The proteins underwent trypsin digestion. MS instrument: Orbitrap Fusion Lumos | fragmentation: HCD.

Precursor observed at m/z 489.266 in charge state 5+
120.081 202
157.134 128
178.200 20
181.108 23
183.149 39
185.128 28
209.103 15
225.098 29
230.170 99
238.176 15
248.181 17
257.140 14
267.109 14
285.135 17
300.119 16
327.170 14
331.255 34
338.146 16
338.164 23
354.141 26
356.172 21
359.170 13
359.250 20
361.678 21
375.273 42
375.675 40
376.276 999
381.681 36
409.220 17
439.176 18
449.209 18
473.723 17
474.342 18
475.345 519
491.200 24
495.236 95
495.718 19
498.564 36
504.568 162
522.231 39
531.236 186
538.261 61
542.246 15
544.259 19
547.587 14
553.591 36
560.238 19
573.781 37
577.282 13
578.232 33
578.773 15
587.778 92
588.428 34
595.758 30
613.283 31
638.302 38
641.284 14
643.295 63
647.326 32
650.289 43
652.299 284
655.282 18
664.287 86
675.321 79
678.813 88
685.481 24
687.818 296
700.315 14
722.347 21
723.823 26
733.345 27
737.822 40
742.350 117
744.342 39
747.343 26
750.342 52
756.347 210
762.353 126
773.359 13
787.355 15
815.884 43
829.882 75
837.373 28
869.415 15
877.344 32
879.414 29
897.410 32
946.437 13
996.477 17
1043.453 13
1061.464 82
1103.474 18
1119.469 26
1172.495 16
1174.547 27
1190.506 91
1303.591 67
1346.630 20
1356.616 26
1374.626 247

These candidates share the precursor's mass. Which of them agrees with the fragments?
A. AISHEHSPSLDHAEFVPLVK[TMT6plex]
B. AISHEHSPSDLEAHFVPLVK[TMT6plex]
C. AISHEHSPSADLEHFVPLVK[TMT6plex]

B

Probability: 0.99
Marked peaks:
mz,ion
120.081,imm F
157.134,a2
181.108,internal AH-CO
185.128,b2
209.103,internal AH
225.098,internal SH
230.170,tag ion
238.176,y2²⁺
257.140,internal HF-CO
267.109,internal HE
285.135,internal HF
300.119,internal PSD
338.146,internal EAH
338.164,b6²⁺
354.141,internal SHE
356.172,internal AHF
359.250,y1-NH3
376.276,y1
381.681,b7²⁺
409.220,b4
473.723,b9²⁺
475.345,y2
491.200,internal SHEH
504.568,b14³⁺
522.231,b10-H2O²⁺
531.236,b10²⁺
538.261,b5
542.246,internal PSDLE
553.591,b15³⁺
578.773,b11-H2O²⁺
587.778,b11²⁺
588.428,y3
613.283,internal PSDLEA
643.295,b12-H2O²⁺
647.326,a6
652.299,b12²⁺
675.321,b6
678.813,b13-H2O²⁺
685.481,y4
687.818,b13²⁺
744.342,b7-H2O
747.343,b14-H2O²⁺
756.347,b14²⁺
762.353,b7
829.882,b15²⁺
879.414,b16²⁺
946.437,b9
1043.453,b10-H2O
1061.464,b10
1174.547,b11
1303.591,b12
1346.630,a13
1356.616,b13-H2O
1374.626,b13